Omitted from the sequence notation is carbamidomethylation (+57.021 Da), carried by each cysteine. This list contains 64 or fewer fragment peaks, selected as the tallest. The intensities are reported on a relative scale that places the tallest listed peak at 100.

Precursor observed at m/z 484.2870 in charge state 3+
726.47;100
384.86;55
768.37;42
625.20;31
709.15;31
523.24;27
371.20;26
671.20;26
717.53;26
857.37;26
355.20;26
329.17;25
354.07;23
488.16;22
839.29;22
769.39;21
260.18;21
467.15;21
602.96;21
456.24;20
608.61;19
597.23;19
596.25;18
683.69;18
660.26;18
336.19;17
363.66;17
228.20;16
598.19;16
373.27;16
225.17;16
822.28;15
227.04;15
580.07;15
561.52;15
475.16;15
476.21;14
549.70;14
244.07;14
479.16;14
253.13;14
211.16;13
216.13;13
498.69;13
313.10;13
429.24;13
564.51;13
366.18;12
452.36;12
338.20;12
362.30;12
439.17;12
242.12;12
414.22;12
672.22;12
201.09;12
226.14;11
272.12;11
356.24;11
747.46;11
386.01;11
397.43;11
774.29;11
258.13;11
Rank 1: KIIPACPPVLSQK, probability 99%
Error: +1.0 ppm; Explained intensity: 20%; Cleavages seen: 7 of 12; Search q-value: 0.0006; Protein: Putative zinc protease AlbF (albF, P71006); Position in protein: 232-244; Protein's organism: Bacillus subtilis; Precursor neutral mass: 1449.839 Da; Stretches of unproven order: K1-I2, P4-A5, L10-K13
Assigned peaks: 475.16 = y4; 336.19 = y6^2 +PV; 768.37 = y7 +P; 384.86 = y7^2; 242.12 = b2 +KI; 355.20 = b3 +I; 523.24 = b5 +PA; 439.17 = b8^2 +CPP; 338.20 = b3-NH3; 769.39 = y7+i

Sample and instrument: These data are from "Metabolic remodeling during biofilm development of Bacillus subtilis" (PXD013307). Organism: Bacillus subtilis subsp. subtilis NCIB 3610 = ATCC 6051 = DSM 10. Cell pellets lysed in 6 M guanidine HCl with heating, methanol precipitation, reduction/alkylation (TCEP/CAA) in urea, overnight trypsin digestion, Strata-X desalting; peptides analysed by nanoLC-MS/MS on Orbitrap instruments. Sample details: strain: NCIB 3610; material: pellicle biofilm cells; time: 32 h. The digestion used trypsin. Peptide fragmentation: HCD. Fragments were measured at unit resolution, so match them within 0.5 m/z.